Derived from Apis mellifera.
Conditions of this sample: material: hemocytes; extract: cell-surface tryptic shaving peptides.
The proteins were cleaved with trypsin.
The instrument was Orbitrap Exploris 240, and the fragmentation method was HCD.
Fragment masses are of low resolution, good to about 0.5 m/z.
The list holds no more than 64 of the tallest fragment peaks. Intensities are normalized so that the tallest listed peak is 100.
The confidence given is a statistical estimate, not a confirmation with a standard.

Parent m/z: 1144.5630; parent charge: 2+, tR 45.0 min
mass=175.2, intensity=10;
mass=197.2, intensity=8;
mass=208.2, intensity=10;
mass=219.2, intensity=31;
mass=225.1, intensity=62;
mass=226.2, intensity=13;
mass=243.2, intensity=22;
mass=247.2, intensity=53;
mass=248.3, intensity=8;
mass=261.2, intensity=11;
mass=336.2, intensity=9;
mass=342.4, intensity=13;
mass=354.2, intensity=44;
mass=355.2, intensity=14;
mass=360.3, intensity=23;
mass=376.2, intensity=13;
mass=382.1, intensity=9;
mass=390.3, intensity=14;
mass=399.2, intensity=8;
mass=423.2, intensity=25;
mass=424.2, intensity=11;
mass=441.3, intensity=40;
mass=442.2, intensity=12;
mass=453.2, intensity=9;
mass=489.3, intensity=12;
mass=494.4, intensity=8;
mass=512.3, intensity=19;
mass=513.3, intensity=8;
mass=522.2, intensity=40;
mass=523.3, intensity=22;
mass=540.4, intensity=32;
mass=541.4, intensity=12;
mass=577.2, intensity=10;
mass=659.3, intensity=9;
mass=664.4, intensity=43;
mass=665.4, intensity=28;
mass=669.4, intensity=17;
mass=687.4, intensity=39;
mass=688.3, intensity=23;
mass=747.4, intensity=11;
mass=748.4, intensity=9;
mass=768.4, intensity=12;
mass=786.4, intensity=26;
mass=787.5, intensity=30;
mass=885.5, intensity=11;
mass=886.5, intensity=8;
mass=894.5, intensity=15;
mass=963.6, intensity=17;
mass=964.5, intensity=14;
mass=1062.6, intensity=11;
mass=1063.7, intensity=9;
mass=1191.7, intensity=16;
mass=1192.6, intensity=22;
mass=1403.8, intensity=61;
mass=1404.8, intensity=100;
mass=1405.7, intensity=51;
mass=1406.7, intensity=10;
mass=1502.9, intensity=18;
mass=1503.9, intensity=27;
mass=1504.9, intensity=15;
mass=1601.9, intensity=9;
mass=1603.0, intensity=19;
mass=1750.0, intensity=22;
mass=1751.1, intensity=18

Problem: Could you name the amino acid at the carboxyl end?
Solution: Arginine (R).

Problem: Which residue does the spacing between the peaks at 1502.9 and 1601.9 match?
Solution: The separation is 99.0, consistent with valine (V) at residue mass 99.1.

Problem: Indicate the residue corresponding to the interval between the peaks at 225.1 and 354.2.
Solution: They sit 129.1 apart, and that matches glutamate (E) (residue mass 129.0).

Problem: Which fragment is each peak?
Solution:
y1 +R: 175.2
y5: 664.4
y8 +PSD: 963.6
y9 +V: 1062.6
y10 +E: 1191.7
y12 +PD: 1403.8
y13 +V: 1502.9
y14 +V: 1601.9
b2 +SH: 225.1
b3 +E: 354.2
b4 +S: 441.3
b5 +V: 540.4
b6 +F: 687.4
b7 +V: 786.4
b8 +V: 885.5
b2-17: 208.2
b3-18: 336.2
b4-18: 423.2
b5-18: 522.2
b6-18: 669.4
b7-18: 768.4
b13-18: 1404.8
a2: 197.2
a5: 512.3
a6: 659.3
b3 13C: 355.2
b4 13C: 442.2
b5 13C: 541.4
y9 13C: 1063.7
b13-18 13C: 1405.7

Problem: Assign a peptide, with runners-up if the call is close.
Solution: SHESVFVVPDEVPSDVLYNR
Confidence in the match: 0.99

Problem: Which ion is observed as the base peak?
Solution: m/z 1404.8 is assigned as b13-18, that is, the first 13 residues (SHESVFVVPDEVP), charge 1+ after loss of water.

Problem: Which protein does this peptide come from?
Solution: Hexamerin 70b (Hex70b, Q6J4Q1), residues 559 to 578.